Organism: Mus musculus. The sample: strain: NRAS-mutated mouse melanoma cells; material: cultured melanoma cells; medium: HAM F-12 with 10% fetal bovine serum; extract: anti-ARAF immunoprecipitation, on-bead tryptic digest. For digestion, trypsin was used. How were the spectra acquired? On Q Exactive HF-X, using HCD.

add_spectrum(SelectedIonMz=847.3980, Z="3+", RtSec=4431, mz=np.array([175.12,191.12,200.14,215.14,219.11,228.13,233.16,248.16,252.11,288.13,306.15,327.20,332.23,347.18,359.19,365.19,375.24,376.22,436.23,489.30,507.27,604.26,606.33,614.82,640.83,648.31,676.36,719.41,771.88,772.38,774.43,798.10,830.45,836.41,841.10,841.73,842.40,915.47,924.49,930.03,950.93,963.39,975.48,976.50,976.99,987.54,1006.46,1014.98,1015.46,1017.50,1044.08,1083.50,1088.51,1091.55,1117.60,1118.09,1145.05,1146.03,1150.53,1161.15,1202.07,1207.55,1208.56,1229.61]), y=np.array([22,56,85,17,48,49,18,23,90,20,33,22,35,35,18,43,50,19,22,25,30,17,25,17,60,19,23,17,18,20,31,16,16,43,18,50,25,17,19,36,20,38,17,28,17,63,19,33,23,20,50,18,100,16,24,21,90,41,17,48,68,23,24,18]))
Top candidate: HNIFQNDEFDVFSRDSVDLSR (0.99)
Modified residues: none
Molecular formula: C110H162N32O38
Error: -0.2 ppm
Explained intensity: 39%
Bonds covered: 11 of 20
Neutral mass: 2539.172 Da
Assignments: 1088.51 y18++ | 252.11 b2 | 1145.05 y19++ | 1202.07 y20++ | 640.83 y11++ | 375.24 y3 | 841.73 p-NH3+++ | 836.41 y14++ | 365.19 b3 | 347.18 b3-H2O | 1014.98 y17++ | 676.36 y6 | 175.12 y1 | 950.93 y16++ | 772.38 y13++ 13C | 1017.50 y9-NH3 | 1006.46 y17-NH3++ | 1083.50 b18++ | 771.88 y13++